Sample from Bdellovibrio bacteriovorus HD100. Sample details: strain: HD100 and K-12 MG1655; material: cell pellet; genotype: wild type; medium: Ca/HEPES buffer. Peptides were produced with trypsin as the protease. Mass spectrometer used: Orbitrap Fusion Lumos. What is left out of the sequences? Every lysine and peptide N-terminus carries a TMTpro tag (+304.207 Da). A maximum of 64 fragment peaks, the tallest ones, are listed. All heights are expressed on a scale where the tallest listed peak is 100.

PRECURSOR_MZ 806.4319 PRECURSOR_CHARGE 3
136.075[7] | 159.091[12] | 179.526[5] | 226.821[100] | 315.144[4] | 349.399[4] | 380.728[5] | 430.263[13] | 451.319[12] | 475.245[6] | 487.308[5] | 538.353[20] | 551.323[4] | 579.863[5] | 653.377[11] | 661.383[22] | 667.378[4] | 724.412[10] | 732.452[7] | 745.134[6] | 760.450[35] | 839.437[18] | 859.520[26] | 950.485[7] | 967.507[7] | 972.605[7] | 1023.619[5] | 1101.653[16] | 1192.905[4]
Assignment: IENVVLEYWQDADSK - almost certain
Modified residues: only the fixed ones
Calculated mass: 2416.2771 Da
Mass error: -1.3 ppm
Explained intensity: 59%
Backbone bonds with an ion: 11 of 14
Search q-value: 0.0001
Species: Bdellovibrio bacteriovorus
Marked peaks:
mz,ion
136.075,imm Y
159.091,imm W
315.144,internal WQ
451.319,y1
475.245,y6-H2O(2+)
538.353,y2
653.377,y3
661.383,b3
724.412,y4
732.452,a4
760.450,b4
839.437,y5
859.520,b5
950.485,y6-NH3
967.507,y6
972.605,b6
1101.653,b7